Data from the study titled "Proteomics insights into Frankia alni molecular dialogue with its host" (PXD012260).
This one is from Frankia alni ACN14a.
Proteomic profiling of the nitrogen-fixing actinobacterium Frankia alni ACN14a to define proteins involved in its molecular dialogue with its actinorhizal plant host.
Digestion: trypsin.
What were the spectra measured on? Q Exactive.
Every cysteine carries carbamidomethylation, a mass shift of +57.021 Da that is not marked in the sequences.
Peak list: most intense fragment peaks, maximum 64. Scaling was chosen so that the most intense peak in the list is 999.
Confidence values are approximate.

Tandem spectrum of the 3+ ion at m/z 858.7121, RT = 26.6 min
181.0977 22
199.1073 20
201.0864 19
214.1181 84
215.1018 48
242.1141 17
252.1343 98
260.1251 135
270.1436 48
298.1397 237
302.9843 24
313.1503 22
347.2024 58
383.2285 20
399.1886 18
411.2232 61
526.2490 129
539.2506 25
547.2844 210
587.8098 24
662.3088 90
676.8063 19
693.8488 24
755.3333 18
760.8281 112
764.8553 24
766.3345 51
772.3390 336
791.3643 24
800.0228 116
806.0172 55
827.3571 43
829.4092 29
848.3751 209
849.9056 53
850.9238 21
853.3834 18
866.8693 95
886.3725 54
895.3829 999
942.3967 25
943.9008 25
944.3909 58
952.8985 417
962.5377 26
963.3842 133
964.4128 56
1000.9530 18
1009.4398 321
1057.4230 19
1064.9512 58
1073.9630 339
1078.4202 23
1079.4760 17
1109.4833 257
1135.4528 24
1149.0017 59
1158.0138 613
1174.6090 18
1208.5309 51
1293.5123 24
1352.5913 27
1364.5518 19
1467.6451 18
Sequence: SATPAELDGPDRAGTGDDGEDAEATR
Estimated probability: 0.99
Other possibilities: none
Elemental formula: C101H160N32O47; Theoretical neutral mass: 2573.1114 Da; Precursor mass error: +1.2 ppm; Protein match: non-specific serine/threonine protein kinase (FRAAL6867, Q0RAQ0); Location: 218-243; Order not fixed by the main ion series: S1-A2, P10-D11, G14-T15, A22-E23, A24-R26
Identified fragments:
y18²⁺	895.3829
y23²⁺	1158.0138
y19²⁺	952.8985
y21²⁺	1073.9630
y23³⁺	772.3390
y20²⁺	1009.4398
y22²⁺	1109.4833
int. PAE	298.1397
y5	547.2844
y8	848.3751
b3	260.1251
y9	963.3842
int. PAELD	526.2490
y15²⁺	760.8281
int. ATP-H2O	252.1343
y17²⁺	866.8693
y6	662.3088
int. PAEL	411.2232
y23-H2O²⁺	1149.0017
y3	347.2024
y21-H2O²⁺	1064.9512
y19-NH3²⁺	944.3909
y24³⁺	806.0172
y18-H2O²⁺	886.3725
y24²⁺	1208.5309
int. ATP	270.1436
y19-H2O²⁺	943.9008
b6-H2O	539.2506
y13	1293.5123
y11	1135.4528
y7	791.3643
y10	1078.4202
int. TP-H2O	181.0977
int. TP	199.1073
y14	1364.5518
int. AE	201.0864
int. TPAE	399.1886
b3-H2O	242.1141